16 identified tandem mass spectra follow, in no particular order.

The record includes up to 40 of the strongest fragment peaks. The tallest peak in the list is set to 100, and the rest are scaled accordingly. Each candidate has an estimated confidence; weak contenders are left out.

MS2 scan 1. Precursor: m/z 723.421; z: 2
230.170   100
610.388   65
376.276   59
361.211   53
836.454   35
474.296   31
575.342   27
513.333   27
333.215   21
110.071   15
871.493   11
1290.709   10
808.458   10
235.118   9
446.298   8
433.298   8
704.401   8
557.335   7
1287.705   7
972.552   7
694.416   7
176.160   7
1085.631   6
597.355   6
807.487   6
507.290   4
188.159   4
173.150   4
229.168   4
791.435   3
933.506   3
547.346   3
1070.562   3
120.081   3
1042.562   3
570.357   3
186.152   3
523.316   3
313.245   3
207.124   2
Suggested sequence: [TMT6plex]-MLTFNPHK[TMT6plex]
Chance of being right: 99%
Peaks accounted for: immonium H at 110.071, immonium F at 120.081, int. PH-CO at 207.124, whole tag at 230.170, int. PH at 235.118, a1 at 333.215, b1 at 361.211, y1 at 376.276, a2 at 446.298, b2 at 474.296, y2 at 513.333, a3 at 547.346, b3-H2O at 557.335, b3 at 575.342, y3 at 610.388, b4-H2O at 704.401, a5 at 808.458, b5 at 836.454, y5 at 871.493, b6 at 933.506, y6 at 972.552, b7 at 1070.562, y7 at 1085.631

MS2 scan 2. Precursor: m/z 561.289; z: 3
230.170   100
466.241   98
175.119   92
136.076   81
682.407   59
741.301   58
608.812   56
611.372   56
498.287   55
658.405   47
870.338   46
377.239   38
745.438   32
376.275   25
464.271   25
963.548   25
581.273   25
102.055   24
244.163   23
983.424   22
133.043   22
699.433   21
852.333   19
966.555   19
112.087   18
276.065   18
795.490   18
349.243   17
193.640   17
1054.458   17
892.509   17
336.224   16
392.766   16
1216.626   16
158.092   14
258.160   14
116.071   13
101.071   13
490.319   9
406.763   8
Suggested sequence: [TMT6plex]-RELALEC[Carbamidomethyl]DYQR
Chance of being right: 99%
Peaks accounted for: immonium Q at 101.071, immonium E at 102.055, immonium R-NH3 at 112.087, immonium C(cam) at 133.043, immonium Y at 136.076, y1-NH3 at 158.092, y1 at 175.119, b1^2+ at 193.640, whole tag at 230.170, b2^2+ at 258.160, int. C[Carbamidomethyl]D at 276.065, b5^2+ at 406.763, y3 at 466.241, b2-NH3 at 498.287, y4 at 581.273, b8^2+ at 608.812, b3-NH3 at 611.372, b4-NH3 at 682.407, b4 at 699.433, y5 at 741.301, b5-NH3 at 795.490, y6-H2O at 852.333, y6 at 870.338, y7 at 983.424, y8 at 1054.458, b8 at 1216.626

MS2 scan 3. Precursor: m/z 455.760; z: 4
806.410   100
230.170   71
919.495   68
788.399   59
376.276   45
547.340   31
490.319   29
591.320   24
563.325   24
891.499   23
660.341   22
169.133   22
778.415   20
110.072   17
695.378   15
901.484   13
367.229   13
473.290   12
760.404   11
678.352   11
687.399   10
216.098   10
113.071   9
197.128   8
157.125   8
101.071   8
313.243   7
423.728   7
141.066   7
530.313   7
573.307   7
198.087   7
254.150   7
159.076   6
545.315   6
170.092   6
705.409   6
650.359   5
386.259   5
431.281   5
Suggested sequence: [TMT6plex]-HSHSQLPVGTGNK[TMT6plex]
Chance of being right: 99%
Peaks accounted for: immonium Q at 101.071, immonium H at 110.072, int. GT-H2O at 141.066, int. GT at 159.076, int. PV-CO at 169.133, int. PV at 197.128, int. SQ-H2O at 198.087, int. SQ at 216.098, whole tag at 230.170, int. PVG at 254.150, b1 at 367.229, y1 at 376.276, y2-NH3 at 473.290, y2 at 490.319, y3-NH3 at 530.313, y3 at 547.340, a3 at 563.325, b3-H2O at 573.307, b3 at 591.320, a4 at 650.359, b4-H2O at 660.341, b4 at 678.352, y5-H2O at 687.399, y5 at 705.409, a5 at 778.415, b5-H2O at 788.399, b5 at 806.410, a6 at 891.499, b6-H2O at 901.484, b6 at 919.495

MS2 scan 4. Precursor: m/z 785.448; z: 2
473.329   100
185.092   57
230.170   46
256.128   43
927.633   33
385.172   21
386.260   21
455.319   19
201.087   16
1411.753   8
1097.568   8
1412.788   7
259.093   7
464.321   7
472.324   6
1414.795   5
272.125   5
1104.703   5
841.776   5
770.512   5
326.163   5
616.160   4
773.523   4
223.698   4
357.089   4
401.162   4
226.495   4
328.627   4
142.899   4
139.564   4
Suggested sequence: [Acetyl]-AAAEEEPK[TMT6plex]PK[TMT6plex]
Chance of being right: 99%
Peaks accounted for: b2 at 185.092, int. AE at 201.087, whole tag at 230.170, b3 at 256.128, int. EE at 259.093, int. AAE at 272.125, b4 at 385.172, y2-H2O at 455.319, y2 at 473.329, y4 at 927.633, b8 at 1097.568

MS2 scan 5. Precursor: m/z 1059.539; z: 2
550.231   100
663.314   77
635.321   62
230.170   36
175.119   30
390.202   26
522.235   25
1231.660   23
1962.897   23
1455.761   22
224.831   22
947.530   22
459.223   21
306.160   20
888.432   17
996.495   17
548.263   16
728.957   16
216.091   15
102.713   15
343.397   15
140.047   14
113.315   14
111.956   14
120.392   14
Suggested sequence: [TMT6plex]-C[Carbamidomethyl]C[Carbamidomethyl]LPQPGETSNLIIMR
Chance of being right: 90%
Peaks accounted for: y1 at 175.119, whole tag at 230.170, y2 at 306.160, b1 at 390.202, a2 at 522.235, b2 at 550.231, a3 at 635.321, b3 at 663.314, b5 at 888.432, y8 at 947.530, y13 at 1455.761

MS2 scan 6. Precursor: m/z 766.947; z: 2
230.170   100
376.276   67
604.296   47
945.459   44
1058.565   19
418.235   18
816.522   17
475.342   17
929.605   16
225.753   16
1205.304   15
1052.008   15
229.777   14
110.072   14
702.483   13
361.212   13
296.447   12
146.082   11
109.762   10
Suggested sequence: [TMT6plex]-MGADLNNIVK[TMT6plex]
Chance of being right: 99%
Peaks accounted for: whole tag at 230.170, b1 at 361.212, y1 at 376.276, b2 at 418.235, y2 at 475.342, b4 at 604.296, y4 at 702.483, y5 at 816.522, y6 at 929.605, b7 at 945.459, b8 at 1058.565

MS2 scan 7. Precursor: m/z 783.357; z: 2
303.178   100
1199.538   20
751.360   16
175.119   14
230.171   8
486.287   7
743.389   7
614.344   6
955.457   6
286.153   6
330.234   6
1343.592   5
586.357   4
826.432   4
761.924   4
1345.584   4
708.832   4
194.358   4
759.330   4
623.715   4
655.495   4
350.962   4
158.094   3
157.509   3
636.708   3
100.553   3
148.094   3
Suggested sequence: [TMT6plex]-QQQEM[Oxidation]EEDQR
Chance of being right: 99%
Peaks accounted for: y1-NH3 at 158.094, y1 at 175.119, whole tag at 230.171, y2-NH3 at 286.153, y2 at 303.178, a1 at 330.234, b2 at 486.287, a3 at 586.357, b3 at 614.344, b4 at 743.389, p-CH4SO^2+ at 751.360, y6-CH4SO at 759.330, b8-CH4SO at 1199.538

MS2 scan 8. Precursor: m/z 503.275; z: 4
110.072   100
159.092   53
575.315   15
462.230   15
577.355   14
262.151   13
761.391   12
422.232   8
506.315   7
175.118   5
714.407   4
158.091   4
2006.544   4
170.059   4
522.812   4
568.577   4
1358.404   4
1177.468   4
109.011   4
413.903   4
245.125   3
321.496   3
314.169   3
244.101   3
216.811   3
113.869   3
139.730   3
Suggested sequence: [TMT6plex]-LYAHEVVAHWIAESR
Chance of being right: 99%
Peaks accounted for: immonium H at 110.072, y1-NH3 at 158.091, immonium W at 159.092, y1 at 175.118, y2-NH3 at 245.125, y2 at 262.151, int. IAE at 314.169, b5^2+ at 422.232, y4 at 462.230, b2 at 506.315, y5 at 575.315, b3 at 577.355, b4 at 714.407, y6 at 761.391

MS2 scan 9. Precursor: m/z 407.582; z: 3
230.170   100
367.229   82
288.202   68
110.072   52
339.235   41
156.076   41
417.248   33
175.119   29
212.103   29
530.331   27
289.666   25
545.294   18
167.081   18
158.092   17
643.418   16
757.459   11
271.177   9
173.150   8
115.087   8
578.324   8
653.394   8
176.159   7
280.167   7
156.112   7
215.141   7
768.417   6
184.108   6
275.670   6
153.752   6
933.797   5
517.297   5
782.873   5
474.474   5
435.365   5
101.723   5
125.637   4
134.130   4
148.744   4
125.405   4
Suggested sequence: [TMT6plex]-HPNIIELR
Chance of being right: 99%
Peaks accounted for: immonium H at 110.072, y1-NH3 at 158.092, y1 at 175.119, int. PN-CO at 184.108, int. PN at 212.103, y5^3+ at 215.141, whole tag at 230.170, y2-NH3 at 271.177, y2 at 288.202, b3^2+ at 289.666, a1 at 339.235, b1 at 367.229, y3 at 417.248, y4 at 530.331, b3 at 578.324, y5 at 643.418, y6 at 757.459

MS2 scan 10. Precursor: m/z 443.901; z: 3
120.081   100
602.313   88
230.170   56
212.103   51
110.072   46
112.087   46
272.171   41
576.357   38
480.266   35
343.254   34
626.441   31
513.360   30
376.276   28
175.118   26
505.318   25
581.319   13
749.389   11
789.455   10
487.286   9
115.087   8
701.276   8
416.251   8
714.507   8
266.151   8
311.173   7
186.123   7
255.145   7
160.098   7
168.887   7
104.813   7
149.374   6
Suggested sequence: [TMT6plex]-WADFTAHPR
Chance of being right: 99%
Peaks accounted for: immonium H at 110.072, immonium R-NH3 at 112.087, immonium F at 120.081, y1 at 175.118, whole tag at 230.170, y2-NH3 at 255.145, y2 at 272.171, b1 at 416.251, y4 at 480.266, b2 at 487.286, y5 at 581.319, b3 at 602.313, b4 at 749.389

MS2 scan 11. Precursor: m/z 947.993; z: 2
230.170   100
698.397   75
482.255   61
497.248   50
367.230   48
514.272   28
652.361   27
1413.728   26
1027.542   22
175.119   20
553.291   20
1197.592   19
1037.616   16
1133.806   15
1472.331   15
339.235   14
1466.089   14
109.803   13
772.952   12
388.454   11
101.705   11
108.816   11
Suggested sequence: [TMT6plex]-HDAVTDTIDIAPNQR
Chance of being right: 99%
Peaks accounted for: y1 at 175.119, whole tag at 230.170, a1 at 339.235, b1 at 367.230, b2 at 482.255, y4-NH3 at 497.248, y4 at 514.272, b3 at 553.291, b4 at 652.361, y6 at 698.397, y9 at 1027.542, b9 at 1197.592, y13 at 1413.728

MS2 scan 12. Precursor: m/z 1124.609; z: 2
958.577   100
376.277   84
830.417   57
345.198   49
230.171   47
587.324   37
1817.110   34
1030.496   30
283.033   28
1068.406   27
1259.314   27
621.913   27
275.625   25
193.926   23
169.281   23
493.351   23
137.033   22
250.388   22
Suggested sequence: [TMT6plex]-DLEQDEAFIPVGESLK[TMT6plex]
Chance of being right: 90%
Peaks accounted for: whole tag at 230.171, b1 at 345.198, y1 at 376.277, b3 at 587.324, b5 at 830.417, y7 at 958.577, b7 at 1030.496

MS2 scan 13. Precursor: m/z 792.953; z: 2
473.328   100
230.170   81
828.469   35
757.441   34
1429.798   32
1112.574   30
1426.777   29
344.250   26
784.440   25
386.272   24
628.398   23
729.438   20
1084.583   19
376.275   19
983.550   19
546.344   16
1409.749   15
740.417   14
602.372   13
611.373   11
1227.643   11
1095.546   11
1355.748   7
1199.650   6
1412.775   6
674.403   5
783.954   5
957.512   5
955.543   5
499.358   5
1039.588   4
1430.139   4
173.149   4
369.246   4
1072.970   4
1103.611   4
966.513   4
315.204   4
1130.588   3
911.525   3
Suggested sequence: [TMT6plex]-RLEEPEEPK[TMT6plex]
Chance of being right: 99%
Peaks accounted for: whole tag at 230.170, y1 at 376.275, b1 at 386.272, y2 at 473.328, b2 at 499.358, y3 at 602.372, b3-NH3 at 611.373, b3 at 628.398, b4-NH3 at 740.417, b4 at 757.441, p-H2O^2+ at 783.954, p-NH3^2+ at 784.440, y5 at 828.469, y6 at 957.512, b6-NH3 at 966.513, a7 at 1084.583, b7-NH3 at 1095.546, b7 at 1112.574, y8 at 1199.650

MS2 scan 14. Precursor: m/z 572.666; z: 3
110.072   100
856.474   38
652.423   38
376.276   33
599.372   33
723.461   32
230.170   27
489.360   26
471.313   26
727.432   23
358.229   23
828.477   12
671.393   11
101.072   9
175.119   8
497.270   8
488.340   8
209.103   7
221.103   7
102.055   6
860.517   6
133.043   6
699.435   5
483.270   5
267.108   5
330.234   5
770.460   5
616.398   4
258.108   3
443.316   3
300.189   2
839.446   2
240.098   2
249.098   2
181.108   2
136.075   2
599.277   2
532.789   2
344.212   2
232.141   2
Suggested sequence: [TMT6plex]-QLQQEHAYLK[TMT6plex]
Chance of being right: 99%
Peaks accounted for: immonium Q at 101.072, immonium E at 102.055, immonium H at 110.072, immonium Y at 136.075, int. HA-CO at 181.108, int. HA at 209.103, whole tag at 230.170, int. QE-H2O at 240.098, int. EH-H2O at 249.098, int. QE at 258.108, int. EH at 267.108, a1 at 330.234, b1 at 358.229, y1 at 376.276, a2 at 443.316, b2 at 471.313, y2 at 489.360, b6^2+ at 497.270, b7^2+ at 532.789, b3 at 599.372, y3 at 652.423, a4 at 699.435, y4 at 723.461, b4 at 727.432, a5 at 828.477, b5-NH3 at 839.446, b5 at 856.474, y5 at 860.517

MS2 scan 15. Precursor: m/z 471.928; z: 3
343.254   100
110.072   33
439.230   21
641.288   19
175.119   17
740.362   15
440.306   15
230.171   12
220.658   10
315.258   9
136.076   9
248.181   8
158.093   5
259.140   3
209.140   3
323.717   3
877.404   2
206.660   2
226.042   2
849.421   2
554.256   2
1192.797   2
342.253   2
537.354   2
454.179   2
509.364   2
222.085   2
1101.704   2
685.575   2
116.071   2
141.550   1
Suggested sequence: [TMT6plex]-LPPHVSDYTR
Chance of being right: 99%
Peaks accounted for: immonium H at 110.072, immonium Y at 136.076, y1-NH3 at 158.093, y1 at 175.119, whole tag at 230.171, y2-NH3 at 259.140, a1 at 315.258, b1 at 343.254, y3 at 439.230, b2 at 440.306, a3 at 509.364, b3 at 537.354, y4 at 554.256, y5 at 641.288, y6 at 740.362

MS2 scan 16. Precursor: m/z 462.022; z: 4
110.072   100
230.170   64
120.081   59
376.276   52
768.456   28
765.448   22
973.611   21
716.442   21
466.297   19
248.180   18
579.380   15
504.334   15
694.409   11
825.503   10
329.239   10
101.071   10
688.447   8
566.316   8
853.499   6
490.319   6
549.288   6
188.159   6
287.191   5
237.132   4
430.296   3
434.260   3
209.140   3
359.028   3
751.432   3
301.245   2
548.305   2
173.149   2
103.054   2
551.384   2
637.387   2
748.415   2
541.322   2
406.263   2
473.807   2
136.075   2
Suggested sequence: [TMT6plex]-VHLHHVQNFQK[TMT6plex]
Chance of being right: 99%
Peaks accounted for: immonium Q at 101.071, immonium H at 110.072, immonium F at 120.081, whole tag at 230.170, a1 at 301.245, b1 at 329.239, y1 at 376.276, b2 at 466.297, y2 at 504.334, a3 at 551.384, b3 at 579.380, a4 at 688.447, b4 at 716.442, y4-NH3 at 748.415, y4 at 765.448, a5 at 825.503, b5 at 853.499

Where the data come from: The sample was taken from Homo sapiens. For digestion, trypsin was used.